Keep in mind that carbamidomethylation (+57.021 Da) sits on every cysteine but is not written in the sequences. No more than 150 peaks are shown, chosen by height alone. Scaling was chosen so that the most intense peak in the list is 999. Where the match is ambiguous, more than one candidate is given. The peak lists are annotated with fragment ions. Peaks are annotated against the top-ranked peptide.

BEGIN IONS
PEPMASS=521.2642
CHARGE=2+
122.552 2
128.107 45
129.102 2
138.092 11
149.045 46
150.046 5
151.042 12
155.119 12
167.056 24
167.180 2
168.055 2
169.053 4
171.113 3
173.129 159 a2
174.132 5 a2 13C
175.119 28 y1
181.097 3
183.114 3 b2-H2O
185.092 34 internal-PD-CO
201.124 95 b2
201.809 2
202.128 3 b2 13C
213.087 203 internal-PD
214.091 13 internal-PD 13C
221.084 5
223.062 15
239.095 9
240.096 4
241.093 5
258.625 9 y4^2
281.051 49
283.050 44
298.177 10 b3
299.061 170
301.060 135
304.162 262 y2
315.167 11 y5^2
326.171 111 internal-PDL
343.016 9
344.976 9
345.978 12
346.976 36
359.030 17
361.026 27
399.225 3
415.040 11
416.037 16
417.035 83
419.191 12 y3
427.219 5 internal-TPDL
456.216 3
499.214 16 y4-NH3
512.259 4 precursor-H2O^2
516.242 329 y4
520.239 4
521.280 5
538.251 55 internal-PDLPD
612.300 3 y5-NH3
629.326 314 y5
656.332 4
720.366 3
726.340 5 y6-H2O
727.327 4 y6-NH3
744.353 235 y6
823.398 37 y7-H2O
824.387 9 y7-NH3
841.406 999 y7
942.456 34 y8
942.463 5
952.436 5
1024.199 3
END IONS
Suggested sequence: VTPDLPDER
Confidence in the match: secure
Theoretical neutral mass: 1040.5138 Da | Explained intensity: 78% | Cleavages seen: 8 of 8 | Observed mass: 1040.514 Da | Residues whose order the peaks leave open: none

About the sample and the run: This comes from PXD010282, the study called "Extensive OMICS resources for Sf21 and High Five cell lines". Species in the dataset: Spodoptera frugiperda and Trichoplusia ni. Recorded for this sample: strain: High Five; material: cells; extract: tryptic peptides, high pH reversed-phase prefractionated; method: MaxQuant Andromeda peak list, HCD FTMS. Enzyme used for proteolysis: trypsin. Fragments with a clear isotope pattern were recalculated as singly charged ions.